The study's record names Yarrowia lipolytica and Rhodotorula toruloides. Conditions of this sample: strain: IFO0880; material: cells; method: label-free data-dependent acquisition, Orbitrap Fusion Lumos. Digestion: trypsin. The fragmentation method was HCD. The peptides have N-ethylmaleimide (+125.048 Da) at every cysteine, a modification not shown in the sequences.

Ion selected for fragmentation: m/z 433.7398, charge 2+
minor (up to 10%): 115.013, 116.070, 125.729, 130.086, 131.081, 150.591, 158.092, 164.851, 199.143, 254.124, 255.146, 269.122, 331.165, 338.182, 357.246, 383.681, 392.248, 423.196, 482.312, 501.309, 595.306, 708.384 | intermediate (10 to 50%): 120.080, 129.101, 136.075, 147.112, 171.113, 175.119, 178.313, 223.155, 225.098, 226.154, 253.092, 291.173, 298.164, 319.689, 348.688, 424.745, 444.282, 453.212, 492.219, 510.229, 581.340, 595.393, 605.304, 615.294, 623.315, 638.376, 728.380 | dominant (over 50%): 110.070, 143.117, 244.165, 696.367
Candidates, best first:
1. GIDHSLPK, probability 99%
Chemical formula: C38H63N11O12
Monoisotopic mass: 865.4658 Da
Intensity explained: 67%
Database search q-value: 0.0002
Observed mass: 865.465 Da
Residues the ladder does not order: G1-I2
Fragment ions:
m/z 147.112: y1+
m/z 244.165: y2+
m/z 357.246: y3+
m/z 444.282: y4+
m/z 581.340: y5+
m/z 291.173: y5++
m/z 696.367: y6+
m/z 348.688: y6++
m/z 171.113: b2+
m/z 423.196: b4+
m/z 510.229: b5+
m/z 623.315: b6+
m/z 129.101: y1-H2O+
m/z 130.086: y1-NH3+
m/z 226.154: y2-H2O+
m/z 492.219: b5-H2O+
m/z 605.304: b6-H2O+
m/z 143.117: a2+
m/z 225.098: int(HS)
m/z 253.092: int(DH)
m/z 338.182: int(HSL)
m/z 453.212: int(IDHS)
m/z 110.070: imm. H